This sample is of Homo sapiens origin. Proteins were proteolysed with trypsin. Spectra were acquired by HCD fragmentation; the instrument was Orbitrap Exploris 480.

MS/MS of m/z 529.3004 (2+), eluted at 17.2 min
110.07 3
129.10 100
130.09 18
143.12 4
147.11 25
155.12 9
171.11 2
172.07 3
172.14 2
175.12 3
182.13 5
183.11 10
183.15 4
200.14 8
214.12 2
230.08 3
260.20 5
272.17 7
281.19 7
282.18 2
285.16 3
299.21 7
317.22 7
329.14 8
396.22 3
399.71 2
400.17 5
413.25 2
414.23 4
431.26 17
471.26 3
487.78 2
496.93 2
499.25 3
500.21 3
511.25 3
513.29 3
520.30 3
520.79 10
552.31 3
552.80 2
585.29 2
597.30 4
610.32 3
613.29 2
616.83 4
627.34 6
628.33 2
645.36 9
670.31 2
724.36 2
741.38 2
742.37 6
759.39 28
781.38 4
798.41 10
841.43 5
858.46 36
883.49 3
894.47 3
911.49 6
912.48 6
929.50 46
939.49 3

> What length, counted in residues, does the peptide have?
It contains 10 residues.

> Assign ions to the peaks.
y1-H2O = 129.10 | y1-NH3 = 130.09 | internal AV-CO = 143.12 | y1 = 147.11 | internal AV = 171.11 | internal NG = 172.07 | a2 = 172.14 | b2-H2O = 182.13 | b2-NH3 = 183.11 | b2 = 200.14 | internal VN = 214.12 | internal ND = 230.08 | y2 = 260.20 | b3-H2O = 281.19 | b3-NH3 = 282.18 | internal AVN = 285.16 | b3 = 299.21 | y3 = 317.22 | internal VND = 329.14 | b4-NH3 = 396.22 | b8²⁺ = 399.71 | b4 = 413.25 | y4-NH3 = 414.23 | y4 = 431.26 | b5-NH3 = 511.25 | parent-H2O²⁺ = 520.30 | parent-NH3²⁺ = 520.79 | b6-NH3 = 610.32 | b6 = 627.34 | y6 = 645.36 | b7-NH3 = 724.36 | b7 = 741.38 | y7-NH3 = 742.37 | y7 = 759.39 | b8-NH3 = 781.38 | b8 = 798.41 | y8-NH3 = 841.43 | y8 = 858.46 | a9 = 883.49 | b9 = 911.49 | y9-NH3 = 912.48 | y9 = 929.50

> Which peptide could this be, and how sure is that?
KAVNDVNGLK 99%

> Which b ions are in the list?
b2, b3, b4, b6, b7, b8 and b9.

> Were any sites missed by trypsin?
1 altogether: after K1.